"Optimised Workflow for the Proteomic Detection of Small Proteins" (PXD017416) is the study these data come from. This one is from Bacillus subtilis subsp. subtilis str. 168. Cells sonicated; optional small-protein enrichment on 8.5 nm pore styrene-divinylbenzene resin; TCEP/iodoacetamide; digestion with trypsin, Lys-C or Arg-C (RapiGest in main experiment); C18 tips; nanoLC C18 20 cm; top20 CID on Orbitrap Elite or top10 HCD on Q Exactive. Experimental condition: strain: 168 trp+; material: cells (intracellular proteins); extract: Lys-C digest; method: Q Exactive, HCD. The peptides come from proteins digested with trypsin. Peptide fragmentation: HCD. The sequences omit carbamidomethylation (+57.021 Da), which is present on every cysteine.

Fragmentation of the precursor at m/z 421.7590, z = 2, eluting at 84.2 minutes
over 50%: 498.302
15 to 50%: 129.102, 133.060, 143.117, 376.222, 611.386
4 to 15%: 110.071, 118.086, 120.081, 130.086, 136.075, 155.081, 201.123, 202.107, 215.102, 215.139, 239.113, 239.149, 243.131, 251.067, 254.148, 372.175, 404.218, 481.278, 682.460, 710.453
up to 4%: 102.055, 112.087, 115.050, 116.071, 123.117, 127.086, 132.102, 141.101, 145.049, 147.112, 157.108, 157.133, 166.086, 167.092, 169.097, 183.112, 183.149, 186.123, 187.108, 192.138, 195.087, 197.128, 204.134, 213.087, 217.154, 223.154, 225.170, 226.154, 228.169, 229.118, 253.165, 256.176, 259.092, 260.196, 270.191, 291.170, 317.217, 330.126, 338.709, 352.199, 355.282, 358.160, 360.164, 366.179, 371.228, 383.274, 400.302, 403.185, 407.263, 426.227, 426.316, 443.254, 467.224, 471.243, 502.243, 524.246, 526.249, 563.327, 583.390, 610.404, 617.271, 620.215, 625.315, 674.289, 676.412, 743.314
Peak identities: {"133.060": "y1", "270.191": "b2", "383.274": "b3", "498.302": "b4", "611.386": "b5", "710.453": "b6", "115.050": "y1-18", "215.102": "y2-17", "253.165": "b2-17", "481.278": "b4-17", "355.282": "a3", "583.390": "a5", "682.460": "a6", "112.087": "immonium R-17"}
Candidate sequences:
- RLIDIVN - 95%
PTMs: none; Elemental formula: C37H67N11O11; Monoisotopic mass: 841.5022 Da; Intensity explained: 37%; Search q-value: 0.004; Source protein: Small ribosomal subunit protein uS10 (rpsJ, P21471); Measured neutral mass: 841.503 Da; Residues the ladder does not order: R1-L2